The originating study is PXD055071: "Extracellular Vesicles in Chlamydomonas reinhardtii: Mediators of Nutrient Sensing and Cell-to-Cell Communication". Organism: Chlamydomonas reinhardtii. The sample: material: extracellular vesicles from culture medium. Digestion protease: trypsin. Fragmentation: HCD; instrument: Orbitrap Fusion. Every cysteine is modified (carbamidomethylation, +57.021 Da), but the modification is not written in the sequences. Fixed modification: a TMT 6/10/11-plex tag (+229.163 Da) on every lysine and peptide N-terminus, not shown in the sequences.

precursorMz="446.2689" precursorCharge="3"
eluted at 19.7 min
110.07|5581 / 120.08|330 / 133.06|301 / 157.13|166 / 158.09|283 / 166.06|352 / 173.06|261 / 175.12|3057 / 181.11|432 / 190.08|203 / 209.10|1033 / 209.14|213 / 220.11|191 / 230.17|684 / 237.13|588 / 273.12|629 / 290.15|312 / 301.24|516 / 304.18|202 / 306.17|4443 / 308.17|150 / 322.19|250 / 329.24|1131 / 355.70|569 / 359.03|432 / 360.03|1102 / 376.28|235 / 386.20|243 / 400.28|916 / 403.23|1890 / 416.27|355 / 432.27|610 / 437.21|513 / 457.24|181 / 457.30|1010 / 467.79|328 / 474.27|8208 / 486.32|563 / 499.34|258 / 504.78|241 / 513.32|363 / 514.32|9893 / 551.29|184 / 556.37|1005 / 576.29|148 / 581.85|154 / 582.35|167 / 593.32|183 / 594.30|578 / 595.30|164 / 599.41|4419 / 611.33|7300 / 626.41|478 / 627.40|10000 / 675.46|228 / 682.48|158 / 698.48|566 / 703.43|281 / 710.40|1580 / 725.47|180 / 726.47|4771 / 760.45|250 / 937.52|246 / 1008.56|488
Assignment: VAGGIVHALDR - 99%
Formula: C56[13C]4H102N17[15N]O16; Precursor mass error: +1.7 ppm; Explained intensity: 91%; Cleavages seen: 10 of 10; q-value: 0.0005; Protein's organism: Chlamydomonas reinhardtii
Ion assignments: 175.12 y1 +R, 290.15 y2 +D, 403.23 y3 +L, 474.27 y4 +A, 611.33 y5 +H, 306.17 y5++, 710.40 y6 +V, 355.70 y6++, 937.52 y9 +GGI, 1008.56 y10 +A, 504.78 y10++, 329.24 b1 +V, 400.28 b2 +A, 457.30 b3 +G, 514.32 b4 +G, 627.40 b5 +I, 726.47 b6 +V, 432.27 b7++ +H, 467.79 b8++ +A, 581.85 b10++ +LD, 158.09 y1-NH3, 273.12 y2-NH3, 386.20 y3-NH3, 457.24 y4-NH3, 593.32 y5-H2O, 594.30 y5-NH3, 301.24 a1, 486.32 a4, 599.41 a5, 698.48 a6, 181.11 int HA-CO, 209.10 int HA, 209.14 int VH-CO, 237.13 int VH, 308.17 int VHA, 322.19 int HAL, 437.21 int HALD, 110.07 Imm-H, 230.17 intact tag, 582.35 b10++ isotope